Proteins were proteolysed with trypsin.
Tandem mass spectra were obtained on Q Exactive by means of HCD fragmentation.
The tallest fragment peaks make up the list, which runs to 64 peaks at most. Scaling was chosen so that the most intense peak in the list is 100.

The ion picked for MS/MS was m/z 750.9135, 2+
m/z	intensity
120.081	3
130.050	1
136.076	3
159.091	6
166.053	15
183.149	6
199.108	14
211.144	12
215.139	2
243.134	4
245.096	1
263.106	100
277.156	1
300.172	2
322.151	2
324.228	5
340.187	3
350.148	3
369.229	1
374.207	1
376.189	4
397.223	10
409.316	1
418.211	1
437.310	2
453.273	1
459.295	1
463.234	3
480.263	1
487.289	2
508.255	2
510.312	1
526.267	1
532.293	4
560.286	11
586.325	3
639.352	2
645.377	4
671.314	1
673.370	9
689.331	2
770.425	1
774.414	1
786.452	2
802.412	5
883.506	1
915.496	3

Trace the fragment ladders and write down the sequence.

The neutral mass is 1499.812 Da for the 2+ precursor at m/z 750.9135.

In the y series, reading runs from the C-terminus and begins at water plus a proton (19.018):
y1 166.053: +147.035 = M(+15.99)
y2 263.106: +97.053 = P
y3 376.189: +113.083 = L/I
y5 586.325: +210.136 = possibly L/I + P (order not shown)
Remaining mass between the last y ion and MH+: 914.49 = an unread stretch

Reading from the N-terminal end, the b series starts at a proton (1.007):
b2 243.134: +242.127 = possibly E + L/I, or K + N (order not shown)
b3 340.187: +97.053 = P
b4 453.273: +113.086 = L/I
b5 639.352: +186.079 = W
b6 802.412: +163.060 = Y
b7 915.496: +113.084 = L/I

These singly charged ions give only part of the sequence: [242.127]PLWYL[210.136]LPM(ox). L = Leu or Ile.

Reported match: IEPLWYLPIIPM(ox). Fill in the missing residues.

The gap of 242.127 is IE, calculated 242.127.
The gap of 210.136 is PI, calculated 210.137.
Whole peptide: calculated 1499.810 Da, measured 1499.812.

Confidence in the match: near certain
Marked peaks: 136.076 -> immonium Y; 159.091 -> immonium W; 166.053 -> y1; 183.149 -> int(PL-CO); 199.108 -> y2-CH4SO; 211.144 -> int(PL); 215.139 -> a2; 243.134 -> b2; 245.096 -> y2-H2O; 263.106 -> y2; 277.156 -> int(YL); 300.172 -> int(LW); 324.228 -> int(LPI); 340.187 -> b3; 350.148 -> int(WY); 374.207 -> int(YLP); 376.189 -> y3; 397.223 -> int(PLW); 437.310 -> int(LPII); 453.273 -> b4; 463.234 -> int(LWY); 487.289 -> int(YLPI); 526.267 -> int(EPLW); 560.286 -> int(PLWY); 586.325 -> y5; 639.352 -> b5; 673.370 -> int(PLWYL); 770.425 -> int(PLWYLP); 774.414 -> a6; 802.412 -> b6; 915.496 -> b7